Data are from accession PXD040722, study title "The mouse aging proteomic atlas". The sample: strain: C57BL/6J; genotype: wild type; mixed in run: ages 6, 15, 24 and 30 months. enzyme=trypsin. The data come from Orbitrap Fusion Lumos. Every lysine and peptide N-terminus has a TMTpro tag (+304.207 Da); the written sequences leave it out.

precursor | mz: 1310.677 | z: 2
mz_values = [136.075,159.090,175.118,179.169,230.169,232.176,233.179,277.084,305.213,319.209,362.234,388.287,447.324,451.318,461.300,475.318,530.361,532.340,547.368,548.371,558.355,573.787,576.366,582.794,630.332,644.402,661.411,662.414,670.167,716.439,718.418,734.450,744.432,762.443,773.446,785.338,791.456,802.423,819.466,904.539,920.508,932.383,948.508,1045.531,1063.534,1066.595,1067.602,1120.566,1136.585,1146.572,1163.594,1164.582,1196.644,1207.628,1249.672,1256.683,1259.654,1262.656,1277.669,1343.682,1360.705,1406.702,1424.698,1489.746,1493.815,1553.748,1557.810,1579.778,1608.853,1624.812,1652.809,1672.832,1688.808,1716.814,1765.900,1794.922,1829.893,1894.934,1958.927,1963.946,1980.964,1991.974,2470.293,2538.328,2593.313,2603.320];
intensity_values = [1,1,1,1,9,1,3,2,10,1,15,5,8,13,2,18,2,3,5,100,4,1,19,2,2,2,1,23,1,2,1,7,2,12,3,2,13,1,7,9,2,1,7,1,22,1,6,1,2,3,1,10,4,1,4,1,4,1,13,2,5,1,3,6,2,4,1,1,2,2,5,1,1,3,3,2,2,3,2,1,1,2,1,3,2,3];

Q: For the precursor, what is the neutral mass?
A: Applying (m/z − 1.00728) × 2 yields 2619.339 Da.

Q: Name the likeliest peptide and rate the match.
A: GITWGEDTLM[+15.9949]EYLENPK, secure, 99%

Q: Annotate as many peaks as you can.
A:
136.075 Y immonium
159.090 W immonium
277.084 internal M[+15.9949]E
305.213 whole tag
362.234 b1
447.324 a2
451.318 y1
475.318 b2
530.361 y2-H2O
548.371 y2
558.355 b3-H2O
576.366 b3
644.402 y3-H2O
662.414 y3
734.450 a4
744.432 b4-H2O
762.443 b4
773.446 y4-H2O
791.456 y4
819.466 b5
904.539 y5
920.508 a6
948.508 b6
1045.531 b7-H2O
1063.534 b7
1067.602 y6
1136.585 a8
1146.572 b8-H2O
1164.582 b8
1196.644 y7
1249.672 a9
1259.654 b9-H2O
1277.669 b9
1343.682 y8
1360.705 b10-CH4SO
1406.702 b10-H2O
1424.698 b10
1489.746 b11-CH4SO
1493.815 y10-CH4SO
1553.748 b11
1557.810 y10
1652.809 b12-CH4SO
1672.832 y11
1688.808 a12
1716.814 b12
1765.900 b13-CH4SO
1829.893 b13
1894.934 b14-CH4SO
1958.927 b14

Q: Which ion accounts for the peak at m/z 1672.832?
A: The identity of the m/z 1672.832 peak is y11: the last 11 residues (DTLMEYLENPK), charge 1+.

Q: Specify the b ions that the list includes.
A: b1, b2, b3, b4, b5, b6, b7, b8, b9, b10, b11, b12, b13 and b14.

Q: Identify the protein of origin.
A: Cytochrome c, somatic (Cycs, P62897), residues 57 to 73.

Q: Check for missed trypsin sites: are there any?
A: Count: 0.